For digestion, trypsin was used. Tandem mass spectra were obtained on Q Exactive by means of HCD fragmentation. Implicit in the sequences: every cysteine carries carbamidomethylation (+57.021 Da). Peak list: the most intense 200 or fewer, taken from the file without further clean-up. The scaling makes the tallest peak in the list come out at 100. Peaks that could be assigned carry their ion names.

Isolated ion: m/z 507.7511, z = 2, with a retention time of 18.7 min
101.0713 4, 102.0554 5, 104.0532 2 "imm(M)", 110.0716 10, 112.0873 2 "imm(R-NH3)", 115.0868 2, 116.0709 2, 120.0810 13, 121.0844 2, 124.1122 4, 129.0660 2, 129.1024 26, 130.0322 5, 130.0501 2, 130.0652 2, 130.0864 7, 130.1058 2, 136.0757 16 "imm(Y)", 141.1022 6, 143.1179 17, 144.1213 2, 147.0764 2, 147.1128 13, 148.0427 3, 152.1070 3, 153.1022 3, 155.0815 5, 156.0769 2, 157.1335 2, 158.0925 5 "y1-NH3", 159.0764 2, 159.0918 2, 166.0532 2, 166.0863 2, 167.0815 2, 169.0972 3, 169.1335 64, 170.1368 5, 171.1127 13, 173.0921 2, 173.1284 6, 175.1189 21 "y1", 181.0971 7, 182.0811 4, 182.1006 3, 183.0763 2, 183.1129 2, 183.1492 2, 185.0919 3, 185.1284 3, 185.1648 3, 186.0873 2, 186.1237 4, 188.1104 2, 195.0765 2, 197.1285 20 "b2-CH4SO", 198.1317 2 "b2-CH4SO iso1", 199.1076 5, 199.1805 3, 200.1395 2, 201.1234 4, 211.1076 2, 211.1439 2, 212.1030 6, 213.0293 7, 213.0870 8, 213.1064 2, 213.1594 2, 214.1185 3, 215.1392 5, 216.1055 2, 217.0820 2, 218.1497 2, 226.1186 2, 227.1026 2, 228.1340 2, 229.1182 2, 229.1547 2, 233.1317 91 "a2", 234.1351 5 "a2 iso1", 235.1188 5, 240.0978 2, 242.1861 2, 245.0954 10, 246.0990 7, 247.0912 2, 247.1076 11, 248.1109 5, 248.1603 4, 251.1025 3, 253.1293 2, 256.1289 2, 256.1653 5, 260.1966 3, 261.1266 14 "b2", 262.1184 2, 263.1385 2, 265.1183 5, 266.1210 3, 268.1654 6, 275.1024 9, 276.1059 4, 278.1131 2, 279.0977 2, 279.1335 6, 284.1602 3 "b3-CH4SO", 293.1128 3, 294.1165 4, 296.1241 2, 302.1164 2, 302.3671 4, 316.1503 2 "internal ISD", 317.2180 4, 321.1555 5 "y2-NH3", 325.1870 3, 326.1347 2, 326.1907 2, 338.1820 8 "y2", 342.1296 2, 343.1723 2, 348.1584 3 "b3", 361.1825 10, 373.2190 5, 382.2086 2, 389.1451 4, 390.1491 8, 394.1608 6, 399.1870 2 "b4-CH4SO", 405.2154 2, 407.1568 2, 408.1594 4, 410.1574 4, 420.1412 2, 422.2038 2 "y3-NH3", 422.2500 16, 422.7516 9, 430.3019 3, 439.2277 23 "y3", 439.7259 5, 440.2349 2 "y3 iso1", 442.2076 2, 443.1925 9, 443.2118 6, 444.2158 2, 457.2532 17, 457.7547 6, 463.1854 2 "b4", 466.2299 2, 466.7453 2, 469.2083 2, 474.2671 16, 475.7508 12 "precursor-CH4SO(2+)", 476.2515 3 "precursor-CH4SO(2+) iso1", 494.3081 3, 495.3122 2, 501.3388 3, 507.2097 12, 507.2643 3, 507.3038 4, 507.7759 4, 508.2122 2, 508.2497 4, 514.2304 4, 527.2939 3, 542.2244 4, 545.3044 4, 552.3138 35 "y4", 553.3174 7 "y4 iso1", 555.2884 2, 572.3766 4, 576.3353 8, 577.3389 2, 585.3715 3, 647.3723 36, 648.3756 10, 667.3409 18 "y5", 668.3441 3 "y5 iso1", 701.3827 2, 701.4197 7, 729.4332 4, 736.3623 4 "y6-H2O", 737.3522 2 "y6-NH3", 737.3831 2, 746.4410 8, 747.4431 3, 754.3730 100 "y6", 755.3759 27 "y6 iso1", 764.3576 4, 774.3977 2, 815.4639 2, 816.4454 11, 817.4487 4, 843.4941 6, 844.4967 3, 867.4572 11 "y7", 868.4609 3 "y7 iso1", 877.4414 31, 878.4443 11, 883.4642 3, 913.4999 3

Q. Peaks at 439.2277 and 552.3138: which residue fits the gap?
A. The spacing of 113.0861 matches leucine or isoleucine (L/I), whose residue mass is 113.0841.

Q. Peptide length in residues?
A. It has 8 residues.

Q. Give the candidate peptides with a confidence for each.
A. M(+15.99)ISDLTYR, confident, 99%

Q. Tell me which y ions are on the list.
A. y1, y2, y3, y4, y5, y6 and y7.

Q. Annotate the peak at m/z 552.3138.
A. The peak at m/z 552.3138 is assigned to y4, which represents the last 4 residues (LTYR), charge 1+.

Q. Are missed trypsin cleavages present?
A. No missed sites.